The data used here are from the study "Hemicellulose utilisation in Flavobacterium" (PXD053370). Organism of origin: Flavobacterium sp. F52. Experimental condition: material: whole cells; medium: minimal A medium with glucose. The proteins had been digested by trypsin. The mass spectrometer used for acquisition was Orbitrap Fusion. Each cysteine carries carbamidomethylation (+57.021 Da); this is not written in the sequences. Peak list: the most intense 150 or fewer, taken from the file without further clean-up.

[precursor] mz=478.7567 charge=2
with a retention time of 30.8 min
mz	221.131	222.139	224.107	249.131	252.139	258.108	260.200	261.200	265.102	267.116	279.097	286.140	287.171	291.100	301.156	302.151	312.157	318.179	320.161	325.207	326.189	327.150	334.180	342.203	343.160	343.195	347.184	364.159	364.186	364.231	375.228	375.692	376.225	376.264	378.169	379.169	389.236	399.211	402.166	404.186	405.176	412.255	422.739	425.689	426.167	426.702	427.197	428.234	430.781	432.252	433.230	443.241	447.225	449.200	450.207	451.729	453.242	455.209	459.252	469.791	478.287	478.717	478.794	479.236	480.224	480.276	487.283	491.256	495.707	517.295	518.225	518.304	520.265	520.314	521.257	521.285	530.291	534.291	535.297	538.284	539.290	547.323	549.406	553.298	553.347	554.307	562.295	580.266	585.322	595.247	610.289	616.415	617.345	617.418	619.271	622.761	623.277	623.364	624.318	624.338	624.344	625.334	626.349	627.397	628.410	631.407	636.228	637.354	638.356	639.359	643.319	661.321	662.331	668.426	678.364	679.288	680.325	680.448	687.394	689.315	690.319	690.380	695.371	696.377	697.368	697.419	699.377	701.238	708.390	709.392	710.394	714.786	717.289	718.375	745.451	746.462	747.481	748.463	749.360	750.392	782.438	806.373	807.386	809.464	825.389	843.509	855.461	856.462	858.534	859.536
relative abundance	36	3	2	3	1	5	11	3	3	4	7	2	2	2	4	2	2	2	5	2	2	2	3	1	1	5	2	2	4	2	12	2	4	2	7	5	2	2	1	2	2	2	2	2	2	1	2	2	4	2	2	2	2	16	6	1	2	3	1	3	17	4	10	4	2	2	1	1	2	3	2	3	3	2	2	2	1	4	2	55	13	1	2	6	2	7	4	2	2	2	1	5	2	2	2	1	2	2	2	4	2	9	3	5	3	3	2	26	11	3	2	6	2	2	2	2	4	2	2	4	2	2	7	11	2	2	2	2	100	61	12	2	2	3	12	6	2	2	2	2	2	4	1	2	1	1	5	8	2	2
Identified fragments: 260.200 y2, 375.228 y3, 538.284 y4, 637.354 y5, 708.390 y6, 855.461 y7, 428.234 y7++, 320.161 b3, 521.257 y4-NH3, 690.380 y6-H2O, 302.151 b3-H2O, 221.131 a2, 279.097 int YD, 318.179 int FAV, 378.169 int VYD, 449.200 int AVYD, 450.207 int AVYD isotope, 539.290 y4 isotope, 638.356 y5 isotope, 639.359 y5 2nd isotope, 709.392 y6 isotope, 710.394 y6 2nd isotope
Leading candidate: TFAVYDLK
Estimated probability: 99%
Mass error: -2.8 ppm
Bonds covered: 6 of 7